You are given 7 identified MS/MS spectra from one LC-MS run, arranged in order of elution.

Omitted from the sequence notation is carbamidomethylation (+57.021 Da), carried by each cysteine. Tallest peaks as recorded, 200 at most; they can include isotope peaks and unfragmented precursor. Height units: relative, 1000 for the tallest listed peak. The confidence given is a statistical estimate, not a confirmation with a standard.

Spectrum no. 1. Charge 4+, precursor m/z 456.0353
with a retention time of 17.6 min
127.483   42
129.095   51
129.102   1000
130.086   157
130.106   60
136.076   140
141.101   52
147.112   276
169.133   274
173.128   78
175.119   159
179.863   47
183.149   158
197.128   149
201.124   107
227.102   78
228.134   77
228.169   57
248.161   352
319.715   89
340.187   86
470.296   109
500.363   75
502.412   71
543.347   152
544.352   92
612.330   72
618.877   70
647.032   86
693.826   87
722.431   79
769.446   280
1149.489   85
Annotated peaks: y1 at 147.112 | y2 at 248.161 | y5 at 543.347 | y7 at 769.446 | b2 at 228.169 | b4 at 470.296 | y1-18 at 129.102 | y1-17 at 130.086 | b3-17 at 340.187 | y1-18+i at 130.106 | y5+i at 544.352
Peptide matches:
1) KVEIVQVKKPEPVVTK: highly likely
Formula: C84H149N21O23; Explained intensity: 55%; From protein: Keratin, type I cytoskeletal 13 (LOC106587847, A0A1S3PWC1)

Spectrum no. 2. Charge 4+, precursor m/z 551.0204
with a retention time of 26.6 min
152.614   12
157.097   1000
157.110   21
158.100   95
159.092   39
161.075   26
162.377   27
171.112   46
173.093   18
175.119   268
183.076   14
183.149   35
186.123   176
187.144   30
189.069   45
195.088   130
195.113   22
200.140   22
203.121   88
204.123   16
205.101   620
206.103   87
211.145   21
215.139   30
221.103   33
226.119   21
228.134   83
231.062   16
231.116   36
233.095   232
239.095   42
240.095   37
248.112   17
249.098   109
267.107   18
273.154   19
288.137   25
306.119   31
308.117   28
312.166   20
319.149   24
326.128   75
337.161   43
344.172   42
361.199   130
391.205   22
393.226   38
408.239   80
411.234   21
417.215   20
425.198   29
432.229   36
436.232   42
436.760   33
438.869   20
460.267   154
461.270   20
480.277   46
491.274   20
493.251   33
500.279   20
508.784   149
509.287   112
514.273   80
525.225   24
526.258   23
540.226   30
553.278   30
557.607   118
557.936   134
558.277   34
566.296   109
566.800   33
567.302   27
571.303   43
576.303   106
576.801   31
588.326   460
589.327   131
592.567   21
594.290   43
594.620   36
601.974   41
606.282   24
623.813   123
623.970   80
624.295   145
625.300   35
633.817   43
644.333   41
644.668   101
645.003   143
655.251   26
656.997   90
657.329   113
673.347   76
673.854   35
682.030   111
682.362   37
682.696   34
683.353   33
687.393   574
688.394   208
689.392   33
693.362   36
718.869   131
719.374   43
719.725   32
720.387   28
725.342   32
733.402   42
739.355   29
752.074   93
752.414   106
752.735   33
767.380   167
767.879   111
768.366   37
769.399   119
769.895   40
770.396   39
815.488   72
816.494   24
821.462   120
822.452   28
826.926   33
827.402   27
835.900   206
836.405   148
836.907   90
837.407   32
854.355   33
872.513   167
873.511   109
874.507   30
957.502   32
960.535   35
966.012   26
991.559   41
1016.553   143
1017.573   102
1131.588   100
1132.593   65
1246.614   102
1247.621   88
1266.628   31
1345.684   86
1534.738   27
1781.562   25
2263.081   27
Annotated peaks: y1 at 175.119 | y2 at 361.199 | y3 at 460.267 | y4 at 588.326 | y5 at 687.393 | y6 at 815.488 | y7 at 872.513 | y7^2 at 436.760 | y8^2 at 480.277 | y9 at 1016.553 | y9^2 at 508.784 | y10 at 1131.588 | y10^2 at 566.296 | y11 at 1246.614 | y11^2 at 623.813 | y12 at 1345.684 | y12^2 at 673.347 | y14^2 at 767.380 | y15^2 at 835.900 | y15^3 at 557.607 | y17^3 at 623.970 | y18^3 at 656.997 | b2 at 233.095 | b7 at 725.342 | y2-17 at 344.172 | y4-17 at 571.303 | y9-17^2 at 500.279 | y15-17^2 at 827.402 | a2 at 205.101 | internal GM-28 at 161.075 | internal VA at 171.112 | internal GK at 186.123 | internal GM at 189.069 | internal HG at 195.088 | internal VQ-28 at 200.140 | internal MV-28 at 203.121 | internal VQ at 228.134 | internal DD at 231.062 | internal MV at 231.116 | internal SGK at 273.154 | internal GMV at 288.137 | internal HGM at 326.128 | internal AQH at 337.161 | internal HGMV at 425.198 | internal VAQH at 436.232 | Imm-W at 159.092 | internal MV-28+i at 204.123 | a2+i at 206.103 | y3+i at 461.270 | y9^2+i at 509.287 | y15^3+i at 557.936 | y10^2+i at 566.800 | y10^2+2i at 567.302 | y4+i at 589.327 | y18^3+i at 657.329 | y12^2+i at 673.854 | y5+i at 688.394 | y5+2i at 689.392 | y14^2+i at 767.879 | y6+i at 816.494 | y15^2+i at 836.405 | y15^2+2i at 836.907 | y15^2+3i at 837.407 | y7+i at 873.511 | y7+2i at 874.507 | y10+i at 1132.593 | y11+i at 1247.621
Peptide matches:
1) TMVAQHGMVDDGSGKVQVWR: almost certain
Formula: C93H149N29O29S2; Explained intensity: 60%; From protein: Gelsolin (LOC106584171, A0A1S3PAL0)

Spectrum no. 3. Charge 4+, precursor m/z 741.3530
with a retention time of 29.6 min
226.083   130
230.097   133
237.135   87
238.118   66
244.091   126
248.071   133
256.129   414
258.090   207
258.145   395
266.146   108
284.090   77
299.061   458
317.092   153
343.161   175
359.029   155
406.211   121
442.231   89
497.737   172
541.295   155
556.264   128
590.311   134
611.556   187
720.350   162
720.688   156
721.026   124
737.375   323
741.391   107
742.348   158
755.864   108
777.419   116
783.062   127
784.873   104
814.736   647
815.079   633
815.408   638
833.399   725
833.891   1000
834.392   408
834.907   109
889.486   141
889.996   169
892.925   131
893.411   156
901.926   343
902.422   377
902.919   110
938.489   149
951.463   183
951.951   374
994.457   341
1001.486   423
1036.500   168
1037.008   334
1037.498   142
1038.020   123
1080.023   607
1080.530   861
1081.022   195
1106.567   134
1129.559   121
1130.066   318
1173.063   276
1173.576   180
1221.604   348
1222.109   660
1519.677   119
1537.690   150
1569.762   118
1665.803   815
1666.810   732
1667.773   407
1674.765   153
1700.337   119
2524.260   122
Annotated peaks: y9 at 1106.567 | y13^2 at 784.873 | y14 at 1665.803 | y14^2 at 833.399 | y15^2 at 901.926 | y16^2 at 951.463 | y18^2 at 1036.500 | y19^2 at 1080.023 | y19^3 at 720.350 | y20^2 at 1129.559 | y21^2 at 1173.063 | y22^2 at 1221.604 | y22^3 at 814.736 | y2-17 at 258.145 | y15-18^2 at 892.925 | y15-17^2 at 893.411 | b3-18 at 256.129 | b4-18 at 343.161 | internal CP-28 at 230.097 | internal VH at 237.135 | internal SC at 248.071 | internal CP at 258.090 | internal PSVSA at 442.231 | internal PSVSAV at 541.295 | y19^3+i at 720.688 | y19^3+2i at 721.026 | y15^2+i at 902.422 | y15^2+2i at 902.919 | y18^2+i at 1037.008 | y19^2+i at 1080.530 | y20^2+i at 1130.066 | y22^2+i at 1222.109 | y14+i at 1666.810
Peptide matches:
1) VSSSCPSVSAVVHPCTSNPYRASWAQK: highly likely
Formula: C126H196N38O41S2; Explained intensity: 53%; From protein: Mucin-5AC (LOC106587462, A0ABM3E1Z7)

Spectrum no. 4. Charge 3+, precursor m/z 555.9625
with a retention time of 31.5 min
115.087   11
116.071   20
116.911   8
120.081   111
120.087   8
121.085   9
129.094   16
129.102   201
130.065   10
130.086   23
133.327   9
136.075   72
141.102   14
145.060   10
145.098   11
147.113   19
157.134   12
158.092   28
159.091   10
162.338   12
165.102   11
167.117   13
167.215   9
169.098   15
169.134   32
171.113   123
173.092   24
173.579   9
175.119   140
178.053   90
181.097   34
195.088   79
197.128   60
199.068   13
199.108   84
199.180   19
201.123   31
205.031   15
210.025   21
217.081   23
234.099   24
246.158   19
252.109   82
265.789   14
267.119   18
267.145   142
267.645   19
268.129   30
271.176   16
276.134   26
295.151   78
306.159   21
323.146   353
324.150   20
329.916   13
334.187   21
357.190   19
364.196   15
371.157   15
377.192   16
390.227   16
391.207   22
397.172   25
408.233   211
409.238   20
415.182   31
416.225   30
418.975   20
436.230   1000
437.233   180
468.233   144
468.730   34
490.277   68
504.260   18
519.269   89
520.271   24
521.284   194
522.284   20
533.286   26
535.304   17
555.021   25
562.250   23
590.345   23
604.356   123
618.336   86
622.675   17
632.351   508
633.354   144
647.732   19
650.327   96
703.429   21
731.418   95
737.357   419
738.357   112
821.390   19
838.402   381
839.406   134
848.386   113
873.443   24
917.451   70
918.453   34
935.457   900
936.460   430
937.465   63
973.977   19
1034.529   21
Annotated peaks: y1 at 175.119 | y2 at 246.158 | y4 at 521.284 | y5 at 650.327 | y6 at 737.357 | y7 at 838.402 | y8 at 935.457 | y8^2 at 468.233 | y9 at 1034.529 | b2 at 195.088 | b3 at 252.109 | b4 at 323.146 | b5 at 436.230 | b6 at 533.286 | b6^2 at 267.145 | b7 at 632.351 | b8 at 731.418 | y1-17 at 158.092 | y3-17 at 357.190 | y4-17 at 504.260 | y8-18 at 917.451 | b3-18 at 234.099 | a4 at 295.151 | a5 at 408.233 | a7 at 604.356 | a8 at 703.429 | internal PV-28 at 169.134 | internal PT-28 at 171.113 | internal PT-18 at 181.097 | internal PV at 197.128 | internal PT at 199.108 | internal SE at 217.081 | internal FQ at 276.134 | internal PTSE at 415.182 | internal PTSEF at 562.250 | Imm-F at 120.081 | Imm-F+i at 121.085 | b6^2+i at 267.645 | b4+i at 324.150 | a5+i at 409.238 | b5+i at 437.233 | y8^2+i at 468.730 | y4+i at 522.284 | b7+i at 633.354 | y6+i at 738.357 | y7+i at 839.406 | y8-18+i at 918.453 | y8+i at 936.460 | y8+2i at 937.465
Peptide matches:
1) HGGAIPVVPTSEFQAR: almost certain
Formula: C74H116N22O22; Explained intensity: 82%

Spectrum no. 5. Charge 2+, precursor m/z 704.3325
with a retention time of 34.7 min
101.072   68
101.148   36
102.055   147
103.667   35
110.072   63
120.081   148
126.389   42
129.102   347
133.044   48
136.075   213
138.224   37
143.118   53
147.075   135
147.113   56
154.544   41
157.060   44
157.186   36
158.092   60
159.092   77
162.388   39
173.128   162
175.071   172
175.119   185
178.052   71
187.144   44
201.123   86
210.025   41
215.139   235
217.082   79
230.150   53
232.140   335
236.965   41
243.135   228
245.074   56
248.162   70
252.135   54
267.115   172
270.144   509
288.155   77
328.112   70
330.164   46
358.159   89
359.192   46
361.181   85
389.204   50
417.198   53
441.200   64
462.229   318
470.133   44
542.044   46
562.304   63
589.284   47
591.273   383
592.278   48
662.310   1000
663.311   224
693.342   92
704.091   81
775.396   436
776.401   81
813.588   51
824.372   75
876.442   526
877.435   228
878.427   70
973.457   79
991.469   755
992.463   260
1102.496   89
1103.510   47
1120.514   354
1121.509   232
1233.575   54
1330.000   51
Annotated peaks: y1 at 175.119 | y2 at 232.140 | y3 at 361.181 | y4 at 462.229 | y5 at 591.273 | y6 at 662.310 | y7 at 775.396 | y8 at 876.442 | y9 at 991.469 | y10 at 1120.514 | b2 at 175.071 | b3 at 288.155 | b4 at 417.198 | y1-17 at 158.092 | y9-18 at 973.457 | y10-18 at 1102.496 | b2-18 at 157.060 | b3-18 at 270.144 | a2 at 147.075 | a4 at 389.204 | internal SL-28 at 173.128 | internal TL-28 at 187.144 | internal SL at 201.123 | internal TL at 215.139 | internal DT at 217.082 | internal LE at 243.135 | internal ED at 245.074 | internal SLE at 330.164 | internal LED at 358.159 | Imm-E at 102.055 | y5+i at 592.278 | y6+i at 663.311 | y7+i at 776.401 | y10+i at 1121.509
Peptide matches:
1) SSLEDTLAETEGR: almost certain
Formula: C56H94N16O26; Explained intensity: 70%; From protein: Keratin, type I cytoskeletal 13 isoform X1 (LOC106587764, A0A1S3PW06)

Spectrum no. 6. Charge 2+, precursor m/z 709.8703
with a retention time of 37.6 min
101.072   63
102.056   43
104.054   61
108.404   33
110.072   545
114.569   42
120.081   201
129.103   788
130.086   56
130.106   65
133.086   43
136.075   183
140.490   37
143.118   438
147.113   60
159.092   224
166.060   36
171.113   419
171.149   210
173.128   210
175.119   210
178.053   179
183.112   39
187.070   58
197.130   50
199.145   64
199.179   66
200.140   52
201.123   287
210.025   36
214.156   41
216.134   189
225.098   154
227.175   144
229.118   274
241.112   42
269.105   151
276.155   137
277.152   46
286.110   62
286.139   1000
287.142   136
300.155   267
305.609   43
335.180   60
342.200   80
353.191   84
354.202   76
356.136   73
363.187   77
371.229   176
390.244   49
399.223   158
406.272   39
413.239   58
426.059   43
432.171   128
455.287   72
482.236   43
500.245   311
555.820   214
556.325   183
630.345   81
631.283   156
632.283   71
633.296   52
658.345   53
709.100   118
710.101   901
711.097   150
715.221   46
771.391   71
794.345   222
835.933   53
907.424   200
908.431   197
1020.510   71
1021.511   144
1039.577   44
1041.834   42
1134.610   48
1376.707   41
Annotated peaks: y2 at 276.155 | y3 at 363.187 | y4 at 500.245 | y5 at 631.283 | y6 at 794.345 | y7 at 907.424 | y8 at 1020.510 | b2 at 171.113 | b3 at 286.139 | b4 at 399.223 | y4-18 at 482.236 | a2 at 143.118 | a4 at 371.229 | internal ADL at 300.155 | internal HSK-18 at 335.180 | internal DLL at 342.200 | internal HSK at 353.191 | internal MHS at 356.136 | internal ADLL at 413.239 | internal YMH at 432.171 | internal DLLL at 455.287 | Imm-E at 102.056 | Imm-M at 104.054 | Imm-H at 110.072 | Imm-Y at 136.075 | b3+i at 287.142 | y5+i at 632.283 | y7+i at 908.431
Peptide matches:
1) VADLLLYMHSKE: almost certain
Formula: C64H103N15O19S; Explained intensity: 45%

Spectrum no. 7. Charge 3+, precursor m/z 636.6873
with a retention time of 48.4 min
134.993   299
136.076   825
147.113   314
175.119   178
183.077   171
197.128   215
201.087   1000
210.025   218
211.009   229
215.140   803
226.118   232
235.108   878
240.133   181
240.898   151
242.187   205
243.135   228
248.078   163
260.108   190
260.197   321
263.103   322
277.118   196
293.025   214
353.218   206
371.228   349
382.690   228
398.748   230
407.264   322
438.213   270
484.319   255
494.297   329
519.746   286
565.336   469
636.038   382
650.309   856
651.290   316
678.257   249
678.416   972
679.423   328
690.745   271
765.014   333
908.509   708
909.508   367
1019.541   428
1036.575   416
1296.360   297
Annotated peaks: y1 at 147.113 | y2 at 260.197 | y3 at 407.264 | y4 at 494.297 | y5 at 565.336 | y6 at 678.416 | y8 at 908.509 | y9 at 1036.575 | b3 at 371.228 | y2-18 at 242.187 | y9-17 at 1019.541 | b2-18 at 240.133 | b3-18 at 353.218 | y6+i at 679.423 | y8+i at 909.508
Peptide matches:
1) KELKELMQTELASFLK: almost certain
Formula: C86H146N20O26S; Explained intensity: 36%

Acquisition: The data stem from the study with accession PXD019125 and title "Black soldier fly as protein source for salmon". Origin (species): Salmo salar. The sample: material: skin mucus; time: 7 weeks of feeding. Enzyme: trypsin. Mass spectrometer Q Exactive, fragmentation HCD.